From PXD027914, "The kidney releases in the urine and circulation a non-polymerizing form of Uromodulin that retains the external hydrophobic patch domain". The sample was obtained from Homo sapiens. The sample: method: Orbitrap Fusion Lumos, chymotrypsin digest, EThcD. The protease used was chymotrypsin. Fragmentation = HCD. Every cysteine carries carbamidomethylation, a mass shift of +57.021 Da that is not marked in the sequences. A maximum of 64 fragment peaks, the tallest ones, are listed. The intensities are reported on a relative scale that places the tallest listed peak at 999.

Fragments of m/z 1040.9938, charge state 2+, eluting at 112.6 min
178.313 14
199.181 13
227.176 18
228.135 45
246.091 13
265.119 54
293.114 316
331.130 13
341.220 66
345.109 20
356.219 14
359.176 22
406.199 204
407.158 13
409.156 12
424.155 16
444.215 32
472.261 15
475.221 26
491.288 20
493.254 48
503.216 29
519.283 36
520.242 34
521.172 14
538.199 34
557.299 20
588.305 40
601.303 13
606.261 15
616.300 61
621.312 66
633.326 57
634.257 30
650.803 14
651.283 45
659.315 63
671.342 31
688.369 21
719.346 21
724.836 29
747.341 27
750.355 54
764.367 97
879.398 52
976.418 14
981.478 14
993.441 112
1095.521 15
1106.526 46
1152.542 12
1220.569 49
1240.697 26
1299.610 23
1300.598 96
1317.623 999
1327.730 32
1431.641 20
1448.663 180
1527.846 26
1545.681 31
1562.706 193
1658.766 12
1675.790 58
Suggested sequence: YEILNMPNLNEEQRNGF
Confidence: 0.99
PTMs: none | Monoisotopic mass: 2079.9684 Da | Mass error: +2.2 ppm | Bond coverage: 12 of 16 | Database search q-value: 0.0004 | Source protein: Immunoglobulin G-binding protein A (spa, P38507) | Precursor neutral mass: 2079.973 Da
Marked peaks: 493.25 is y4, 621.31 is y5, 750.36 is y6, 879.40 is y7, 993.44 is y8, 1106.53 is y9, 1220.57 is y10, 1317.62 is y11, 659.32 is y11++, 1448.66 is y12, 724.84 is y12++, 1562.71 is y13, 1675.79 is y14, 293.11 is b2, 406.20 is b3, 519.28 is b4, 633.33 is b5, 764.37 is b6, 976.42 is y8-NH3, 1299.61 is y11-H2O, 1300.60 is y11-NH3, 650.80 is y11-NH3++, 1431.64 is y12-NH3, 1545.68 is y13-NH3, 1658.77 is y14-NH3, 616.30 is b5-NH3, 747.34 is b6-NH3, 265.12 is a2, 491.29 is a4, 199.18 is internal-IL-CO, 227.18 is internal-IL, 228.14 is internal-LN, 246.09 is internal-NM, 341.22 is internal-ILN, 356.22 is internal-EIL, 359.18 is internal-LNM, 472.26 is internal-ILNM